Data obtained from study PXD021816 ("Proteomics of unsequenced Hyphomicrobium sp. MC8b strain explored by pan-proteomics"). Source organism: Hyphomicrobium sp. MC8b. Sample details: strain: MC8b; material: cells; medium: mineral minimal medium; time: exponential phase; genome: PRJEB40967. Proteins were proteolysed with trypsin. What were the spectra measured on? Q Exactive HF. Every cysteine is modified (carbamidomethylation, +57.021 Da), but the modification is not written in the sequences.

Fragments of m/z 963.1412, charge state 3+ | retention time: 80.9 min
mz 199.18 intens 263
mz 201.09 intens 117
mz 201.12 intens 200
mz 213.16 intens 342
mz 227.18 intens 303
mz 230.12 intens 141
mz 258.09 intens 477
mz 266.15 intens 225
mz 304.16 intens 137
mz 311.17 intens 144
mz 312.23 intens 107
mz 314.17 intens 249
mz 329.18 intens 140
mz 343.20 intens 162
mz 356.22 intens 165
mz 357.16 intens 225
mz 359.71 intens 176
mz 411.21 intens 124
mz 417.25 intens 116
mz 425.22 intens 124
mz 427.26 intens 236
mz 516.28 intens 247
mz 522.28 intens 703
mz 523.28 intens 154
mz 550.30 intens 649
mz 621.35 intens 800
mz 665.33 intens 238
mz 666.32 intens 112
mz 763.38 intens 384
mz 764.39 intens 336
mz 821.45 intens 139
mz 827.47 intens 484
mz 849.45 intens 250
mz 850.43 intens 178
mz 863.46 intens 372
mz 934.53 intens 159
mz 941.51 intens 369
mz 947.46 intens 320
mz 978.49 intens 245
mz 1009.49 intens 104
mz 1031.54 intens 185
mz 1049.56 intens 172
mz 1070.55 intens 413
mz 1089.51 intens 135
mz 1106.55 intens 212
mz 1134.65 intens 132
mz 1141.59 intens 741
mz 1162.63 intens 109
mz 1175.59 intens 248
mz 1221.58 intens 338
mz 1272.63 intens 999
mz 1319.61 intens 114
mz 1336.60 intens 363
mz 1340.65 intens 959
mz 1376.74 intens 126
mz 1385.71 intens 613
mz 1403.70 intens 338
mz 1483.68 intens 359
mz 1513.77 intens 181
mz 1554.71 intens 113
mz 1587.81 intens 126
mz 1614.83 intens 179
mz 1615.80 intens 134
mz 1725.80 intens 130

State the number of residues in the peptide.
Peptide length = 25 residues.

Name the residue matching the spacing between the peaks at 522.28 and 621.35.
The match is valine (V): gap 99.07, residue mass 99.07.

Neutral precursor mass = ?
A neutral mass of 2886.402 Da follows from (m/z − 1.00728) × 3.

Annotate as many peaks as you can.
y2	304.16
y4	550.30
y5	665.33
y6	764.39
y7	863.46
y8	978.49
y9	1106.55
y10	1221.58
y11	1336.60
y12	1483.68
y13	1554.71
b4	522.28
b5	621.35
b5^2	311.17
b6^2	359.71
b7	849.45
b9	1049.56
b10	1162.63
y9-NH3	1089.51
b9-H2O	1031.54
b9-H2O^2	516.28
a7	821.45
a10	1134.65
int. DVV	314.17

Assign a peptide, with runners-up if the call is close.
{"IRHDVPMLSLGNAFDDQDVVDFVER": 0.99}

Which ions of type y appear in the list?
y2, y4, y5, y6, y7, y8, y9, y10, y11, y12 and y13.

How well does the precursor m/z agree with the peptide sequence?
The expected m/z is 963.1396, making the error +1.6 ppm.